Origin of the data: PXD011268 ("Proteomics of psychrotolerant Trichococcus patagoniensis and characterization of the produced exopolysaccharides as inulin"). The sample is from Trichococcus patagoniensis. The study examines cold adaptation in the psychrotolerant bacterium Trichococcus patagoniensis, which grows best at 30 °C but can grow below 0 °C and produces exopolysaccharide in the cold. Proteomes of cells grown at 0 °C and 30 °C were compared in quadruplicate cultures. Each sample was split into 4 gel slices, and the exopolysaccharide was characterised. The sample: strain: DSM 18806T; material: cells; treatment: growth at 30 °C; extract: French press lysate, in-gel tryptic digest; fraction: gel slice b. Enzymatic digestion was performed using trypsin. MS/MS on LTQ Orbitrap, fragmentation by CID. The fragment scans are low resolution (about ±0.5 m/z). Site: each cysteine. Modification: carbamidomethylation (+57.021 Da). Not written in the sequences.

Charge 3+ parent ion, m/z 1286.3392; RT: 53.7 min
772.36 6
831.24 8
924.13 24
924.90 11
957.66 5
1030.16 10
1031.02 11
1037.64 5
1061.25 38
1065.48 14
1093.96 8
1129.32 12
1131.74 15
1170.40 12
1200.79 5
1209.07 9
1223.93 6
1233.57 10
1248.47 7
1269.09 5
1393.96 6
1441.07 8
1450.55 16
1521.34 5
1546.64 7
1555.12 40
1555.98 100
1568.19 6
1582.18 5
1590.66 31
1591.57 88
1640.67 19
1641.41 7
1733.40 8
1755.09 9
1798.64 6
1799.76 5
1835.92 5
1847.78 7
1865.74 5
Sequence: DAYDLVAPILEQISAKAPDGEPCVAYIGKGGAGHFVK
Estimated confidence: very likely, 90%
Runners-up: -
Mods: only the fixed ones | Elemental formula: C174H270N44O53S | Monoisotopic mass: 3855.9506 Da | Error: +11.7 ppm | Explained intensity: 48% | Protein: 6-phosphogluconate dehydrogenase, decarboxylating (C8U37_10721, A0A2T5ILF1) | Position in protein: 147-183 | Taxon: Trichococcus patagoniensis | Observed mass: 3855.996 Da | Order not shown by the fragments: D1-A2, P8-E11, Q12-I13, S14-A15, P18-D19, G20-E21, P22-A25, Y26-I27, G28-K29, G30-K37
Interpreted peaks: y30²⁺ 1555.12; y31³⁺ 1061.25; y31²⁺ 1590.66; y18²⁺ 924.13; y32²⁺ 1640.67; y28²⁺ or b27²⁺ 1450.55; y33³⁺ 1131.74; y21²⁺ 1065.48; y34³⁺ 1170.40; y22²⁺ 1129.32; y20²⁺ 1030.16; y12 1233.57; y24²⁺ 1209.07; y32³⁺ 1093.96; y16²⁺ 831.24; y8 772.36; y10 957.66; y35²⁺ 1835.92; b11 1200.79